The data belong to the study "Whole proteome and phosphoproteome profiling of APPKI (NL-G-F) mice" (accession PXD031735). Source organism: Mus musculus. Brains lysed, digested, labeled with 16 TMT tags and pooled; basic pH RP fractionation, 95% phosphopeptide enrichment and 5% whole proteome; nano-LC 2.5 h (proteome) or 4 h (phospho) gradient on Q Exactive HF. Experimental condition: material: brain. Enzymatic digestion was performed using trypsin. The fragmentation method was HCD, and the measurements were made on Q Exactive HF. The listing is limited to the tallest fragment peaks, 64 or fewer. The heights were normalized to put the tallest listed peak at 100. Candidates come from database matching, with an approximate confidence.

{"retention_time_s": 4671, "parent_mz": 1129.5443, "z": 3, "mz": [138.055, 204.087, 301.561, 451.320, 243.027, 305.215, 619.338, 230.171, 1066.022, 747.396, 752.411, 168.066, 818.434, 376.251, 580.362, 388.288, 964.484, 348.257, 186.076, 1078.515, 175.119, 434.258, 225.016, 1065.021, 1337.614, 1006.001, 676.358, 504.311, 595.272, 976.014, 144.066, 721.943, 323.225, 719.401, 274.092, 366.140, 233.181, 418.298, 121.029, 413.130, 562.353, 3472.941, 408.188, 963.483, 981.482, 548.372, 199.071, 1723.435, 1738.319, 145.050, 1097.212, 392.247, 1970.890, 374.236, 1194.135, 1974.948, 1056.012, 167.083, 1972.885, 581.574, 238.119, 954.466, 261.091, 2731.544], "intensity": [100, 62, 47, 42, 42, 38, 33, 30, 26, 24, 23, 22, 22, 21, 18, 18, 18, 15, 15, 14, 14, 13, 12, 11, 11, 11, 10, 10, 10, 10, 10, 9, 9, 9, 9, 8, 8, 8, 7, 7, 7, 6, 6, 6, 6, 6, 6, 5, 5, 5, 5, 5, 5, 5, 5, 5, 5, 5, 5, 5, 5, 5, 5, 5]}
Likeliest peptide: (tmtpro)-AQDGAAMEMQPLK(tmtpro)S(ph)EEGGDGDEK(tmtpro) with an M+1 precursor
Conf.: 99%
Intensity explained: 34%; Bonds covered: 12 of 22; Organism: Mus musculus; Measured neutral mass: 3385.611 Da (M+1 peak); Stretches of unproven order: M7-E8, M9-Q10, P11-E16, G17-D19, G20-D21
What each peak is:
- 305.215: whole tag
- 348.257: a_1
- 376.251: b_1
- 451.320: y_1
- 504.311: b_2
- 562.353: y_2-H2O
- 580.362: y_2
- 619.338: b_3
- 676.358: b_4
- 719.401: a_5
- 747.396: b_5
- 752.411: y_4
- 818.434: b_6
- 976.014: y_13-H3PO4²⁺
- 981.482: y_7
- 1065.021: b_14-H2O²⁺
- 1078.515: b_8
- 1337.614: b_10